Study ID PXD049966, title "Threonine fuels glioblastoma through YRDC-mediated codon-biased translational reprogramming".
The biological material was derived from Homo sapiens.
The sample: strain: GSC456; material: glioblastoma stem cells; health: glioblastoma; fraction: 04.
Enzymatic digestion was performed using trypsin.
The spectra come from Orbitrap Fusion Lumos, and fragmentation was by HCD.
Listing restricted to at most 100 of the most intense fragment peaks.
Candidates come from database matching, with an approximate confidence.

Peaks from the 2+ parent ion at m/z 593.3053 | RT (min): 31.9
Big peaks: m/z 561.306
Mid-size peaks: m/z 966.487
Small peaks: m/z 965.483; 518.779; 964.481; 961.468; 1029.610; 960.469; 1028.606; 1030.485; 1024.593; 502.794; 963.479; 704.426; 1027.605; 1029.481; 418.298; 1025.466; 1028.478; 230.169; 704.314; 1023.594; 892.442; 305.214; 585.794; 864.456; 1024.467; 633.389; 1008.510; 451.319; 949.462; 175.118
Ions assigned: 175.118 y(1) +R; 418.298 b(1) +[+304.2071]-L; 633.389 b(3) +SQ; 704.426 b(4) +A; 864.456 b(5) +C[+57.0215]; 704.314 y(6)-64; 561.306 precursor-64^2; 305.214 tag ion
Peptide matches: {"[+304.2071]-LSQAC[+57.0215]M[+15.9949]R": "fairly confident"}
Elemental formula: C41[13C]7H85N13[15N]2O15S2
Precursor mass error: -0.5 ppm
Share of listed intensity explained: 52%
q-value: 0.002
From protein: 3-hydroxyisobutyryl-CoA hydrolase, mitochondrial (HIBCH, Q6NVY1)
Taxon: Homo sapiens
Residues the ladder does not order: S2-Q3